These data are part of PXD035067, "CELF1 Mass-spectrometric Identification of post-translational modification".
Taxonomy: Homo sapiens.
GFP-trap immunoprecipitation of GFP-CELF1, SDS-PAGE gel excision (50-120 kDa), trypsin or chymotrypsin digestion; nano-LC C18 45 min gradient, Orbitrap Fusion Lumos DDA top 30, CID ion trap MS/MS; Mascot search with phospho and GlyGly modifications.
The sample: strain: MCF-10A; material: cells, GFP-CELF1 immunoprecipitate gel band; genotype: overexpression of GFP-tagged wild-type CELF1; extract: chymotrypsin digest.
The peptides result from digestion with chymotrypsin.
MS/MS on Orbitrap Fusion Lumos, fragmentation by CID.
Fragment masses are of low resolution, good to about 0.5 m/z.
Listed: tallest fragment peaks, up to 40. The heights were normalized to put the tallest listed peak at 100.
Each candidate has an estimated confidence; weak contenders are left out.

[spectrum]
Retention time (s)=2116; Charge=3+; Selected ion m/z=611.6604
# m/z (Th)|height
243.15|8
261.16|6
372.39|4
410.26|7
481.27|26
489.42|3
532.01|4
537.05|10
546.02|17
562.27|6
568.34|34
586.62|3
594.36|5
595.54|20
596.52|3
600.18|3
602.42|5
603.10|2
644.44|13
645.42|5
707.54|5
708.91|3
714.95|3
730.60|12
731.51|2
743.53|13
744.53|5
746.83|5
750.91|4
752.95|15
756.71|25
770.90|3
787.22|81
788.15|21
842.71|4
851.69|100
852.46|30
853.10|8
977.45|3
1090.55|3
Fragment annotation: y2 = 261.16, y5 = 644.44, y6 = 743.53, b9 = 977.45, b9 2+ = 489.42, b10 = 1090.55, b10 2+ = 546.02, b11 2+ = 595.54, b13 2+ = 730.60, b14 2+ = 787.22, b15 2+ = 851.69, b15 3+ = 568.34, y2-H2O = 243.15, b4-H2O = 410.26, y9 2+ or b10-H2O 2+ = 537.05, y5 iso1 = 645.42, y6 iso1 = 744.53
Likeliest peptide: AEVKFEGDTLVNRIEL - strong
Modified residues: none
Chemical formula: C81H133N21O27
Calculated mass: 1831.9680 Da
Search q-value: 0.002
Protein's organism: Aequorea victoria
Cleavage: one end was not made by the enzyme